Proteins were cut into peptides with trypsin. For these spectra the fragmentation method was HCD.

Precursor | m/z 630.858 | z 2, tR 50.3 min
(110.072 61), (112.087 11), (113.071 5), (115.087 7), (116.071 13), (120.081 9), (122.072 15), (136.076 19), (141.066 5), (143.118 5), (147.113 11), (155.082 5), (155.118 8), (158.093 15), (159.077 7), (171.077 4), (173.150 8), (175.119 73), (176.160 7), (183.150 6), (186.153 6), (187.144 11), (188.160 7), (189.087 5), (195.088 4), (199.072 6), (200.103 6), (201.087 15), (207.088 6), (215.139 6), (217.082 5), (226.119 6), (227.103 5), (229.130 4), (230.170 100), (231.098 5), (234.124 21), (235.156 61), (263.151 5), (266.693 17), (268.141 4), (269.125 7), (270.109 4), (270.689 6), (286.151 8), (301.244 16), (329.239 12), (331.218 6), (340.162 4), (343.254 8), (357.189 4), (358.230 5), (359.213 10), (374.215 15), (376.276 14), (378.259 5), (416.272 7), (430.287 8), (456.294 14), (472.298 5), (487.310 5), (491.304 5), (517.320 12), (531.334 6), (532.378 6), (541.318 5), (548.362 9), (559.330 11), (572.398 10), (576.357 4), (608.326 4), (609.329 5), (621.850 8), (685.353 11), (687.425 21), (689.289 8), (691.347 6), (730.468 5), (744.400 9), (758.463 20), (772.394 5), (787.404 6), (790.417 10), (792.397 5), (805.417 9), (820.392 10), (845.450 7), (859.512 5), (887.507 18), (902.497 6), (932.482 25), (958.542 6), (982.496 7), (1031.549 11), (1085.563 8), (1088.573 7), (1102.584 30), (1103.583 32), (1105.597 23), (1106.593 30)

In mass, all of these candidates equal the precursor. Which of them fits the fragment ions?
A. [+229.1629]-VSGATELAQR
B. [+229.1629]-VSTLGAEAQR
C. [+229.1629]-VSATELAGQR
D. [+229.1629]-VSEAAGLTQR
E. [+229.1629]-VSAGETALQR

B, i.e. [+229.1629]-VSTLGAEAQR.

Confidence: very high
Assigned peaks:
112.087: Imm-R-NH3
158.093: y1-NH3
175.119: y1
230.170: tag ion
286.151: y2-NH3
301.244: a1
329.239: b1
357.189: y3-NH3
374.215: y3
416.272: b2
517.320: b3
621.850: p-H2O++
687.425: b5
730.468: a6
744.400: y7
758.463: b6
845.450: y8
859.512: a7
887.507: b7
932.482: y9
958.542: b8